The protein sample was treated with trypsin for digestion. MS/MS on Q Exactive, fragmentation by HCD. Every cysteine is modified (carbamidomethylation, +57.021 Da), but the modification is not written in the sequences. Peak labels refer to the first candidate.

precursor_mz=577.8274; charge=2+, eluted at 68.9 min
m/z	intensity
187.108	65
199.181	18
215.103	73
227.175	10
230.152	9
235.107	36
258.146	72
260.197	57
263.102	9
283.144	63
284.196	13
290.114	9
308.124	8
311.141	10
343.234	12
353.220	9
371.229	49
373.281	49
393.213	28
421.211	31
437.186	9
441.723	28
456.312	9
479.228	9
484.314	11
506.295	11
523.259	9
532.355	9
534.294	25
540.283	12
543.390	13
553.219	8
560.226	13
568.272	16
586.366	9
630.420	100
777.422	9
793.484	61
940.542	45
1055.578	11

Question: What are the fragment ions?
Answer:
- y6+, 630.420
- b2+, 215.103
- int SGI, 258.146
- a2+, 187.108
- int FY-CO, 283.144
- y7+, 793.484
- y2+, 260.197
- y3+, 373.281
- int SGII, 371.229
- int DF-CO, 235.107
- int YSGI, 421.211
- int II-CO, 199.181
- y5+, 543.390
- int GII, 284.196
- y9+, 1055.578
- int FY, 311.141
- int II, 227.175
- int DF, 263.102
- int YSG-H2O, 290.114
- int YSG, 308.124

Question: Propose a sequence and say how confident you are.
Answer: VDFYSGIILK - 0.99

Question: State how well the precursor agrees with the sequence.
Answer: Taking 577.8264 as the calculated m/z, the error equals +1.7 ppm.

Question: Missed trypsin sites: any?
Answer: No missed cleavages.

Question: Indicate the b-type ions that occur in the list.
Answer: b2.